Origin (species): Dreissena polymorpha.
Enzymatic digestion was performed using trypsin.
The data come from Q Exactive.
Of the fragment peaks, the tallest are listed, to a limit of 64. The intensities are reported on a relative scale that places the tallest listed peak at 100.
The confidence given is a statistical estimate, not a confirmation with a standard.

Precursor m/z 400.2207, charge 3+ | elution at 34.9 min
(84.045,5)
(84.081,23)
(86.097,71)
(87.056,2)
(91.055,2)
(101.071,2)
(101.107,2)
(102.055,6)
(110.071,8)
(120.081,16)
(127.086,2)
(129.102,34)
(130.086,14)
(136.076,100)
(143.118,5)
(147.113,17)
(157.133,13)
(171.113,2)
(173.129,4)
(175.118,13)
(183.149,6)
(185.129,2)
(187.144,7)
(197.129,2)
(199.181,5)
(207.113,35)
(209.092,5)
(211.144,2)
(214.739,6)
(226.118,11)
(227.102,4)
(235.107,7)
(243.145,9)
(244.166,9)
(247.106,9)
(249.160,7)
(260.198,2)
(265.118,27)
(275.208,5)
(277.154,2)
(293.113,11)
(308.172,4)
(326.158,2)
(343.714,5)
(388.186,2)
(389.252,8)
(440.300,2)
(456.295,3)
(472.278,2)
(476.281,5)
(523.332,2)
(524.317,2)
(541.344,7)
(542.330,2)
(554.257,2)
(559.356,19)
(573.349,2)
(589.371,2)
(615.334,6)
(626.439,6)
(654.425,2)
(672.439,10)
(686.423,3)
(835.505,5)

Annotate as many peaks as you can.
y1 +K at 147.113; y2 +K at 275.208; y3 +N at 389.252; y5 +GI at 559.356; y6 +L at 672.439; y7 +Y at 835.505; b2 +AY at 235.107; y1-18 at 129.102; y1-17 at 130.086; y5-17 at 542.330; a2 at 207.113; internal LG-28 at 143.118; internal LG at 171.113; internal NK at 243.145; internal YL-28 at 249.160; internal YE-28 at 265.118; internal YL at 277.154; internal YE at 293.113; Imm-E-18 at 84.045; Imm-K-17 at 84.081; Imm-L/I at 86.097; Imm-N at 87.056; Imm-K at 101.107; Imm-E at 102.055; Imm-Y at 136.076

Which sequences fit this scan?
1. AYEYLGINKK (99%)

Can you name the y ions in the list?
y1, y2, y3, y5, y6 and y7.